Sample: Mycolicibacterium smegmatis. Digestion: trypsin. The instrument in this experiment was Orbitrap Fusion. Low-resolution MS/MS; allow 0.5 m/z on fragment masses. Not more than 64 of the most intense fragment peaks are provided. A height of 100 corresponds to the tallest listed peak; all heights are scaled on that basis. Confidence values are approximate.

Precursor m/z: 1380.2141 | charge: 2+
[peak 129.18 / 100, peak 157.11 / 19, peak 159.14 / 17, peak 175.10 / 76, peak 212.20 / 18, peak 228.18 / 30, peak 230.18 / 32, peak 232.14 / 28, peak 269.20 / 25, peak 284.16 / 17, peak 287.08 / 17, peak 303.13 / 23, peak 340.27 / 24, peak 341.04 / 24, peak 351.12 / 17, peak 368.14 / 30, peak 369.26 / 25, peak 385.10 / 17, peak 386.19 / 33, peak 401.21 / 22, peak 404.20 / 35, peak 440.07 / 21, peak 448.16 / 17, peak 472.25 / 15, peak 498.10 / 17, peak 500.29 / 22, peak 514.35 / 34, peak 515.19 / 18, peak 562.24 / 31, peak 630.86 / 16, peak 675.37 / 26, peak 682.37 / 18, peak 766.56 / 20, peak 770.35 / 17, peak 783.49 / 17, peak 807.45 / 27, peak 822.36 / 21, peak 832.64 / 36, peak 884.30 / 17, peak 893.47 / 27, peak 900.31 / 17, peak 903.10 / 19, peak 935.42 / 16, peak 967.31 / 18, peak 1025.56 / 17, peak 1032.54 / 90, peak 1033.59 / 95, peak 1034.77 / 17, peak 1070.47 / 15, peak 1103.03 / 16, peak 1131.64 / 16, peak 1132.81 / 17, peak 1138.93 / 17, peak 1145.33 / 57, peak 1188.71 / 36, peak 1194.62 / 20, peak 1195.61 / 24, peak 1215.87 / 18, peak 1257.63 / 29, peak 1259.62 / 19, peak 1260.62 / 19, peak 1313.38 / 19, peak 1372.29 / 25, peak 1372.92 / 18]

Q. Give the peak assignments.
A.
| m/z | ion |
|---|---|
| 157.11 | y1-H2O or b2-H2O |
| 175.10 | y1 or b2 |
| 228.18 | b3-H2O |
| 303.13 | b4 |
| 386.19 | b5-H2O |
| 404.20 | b5 |
| 448.16 | y4 |
| 514.35 | b6-H2O |
| 562.24 | y5 |
| 675.37 | y6 |
| 682.37 | b8-H2O |
| 783.49 | b9-H2O |
| 822.36 | y7 |
| 935.42 | y8 |
| 1032.54 | y9 |
| 1131.64 | y10 |
| 1257.63 | y24^2+ |
| 1259.62 | y11 |
| 1260.62 | y11 iso1 |

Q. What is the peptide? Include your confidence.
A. SSAGTKPATVETGAEIQVPLFINTGDR (near certain)

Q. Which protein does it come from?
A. Elongation factor P (efp, A0QWR4), residues 145 to 171.

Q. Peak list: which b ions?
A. b4 and b5.

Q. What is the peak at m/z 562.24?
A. That peak, m/z 562.24, is y5: the last 5 residues (NTGDR), charge 1+.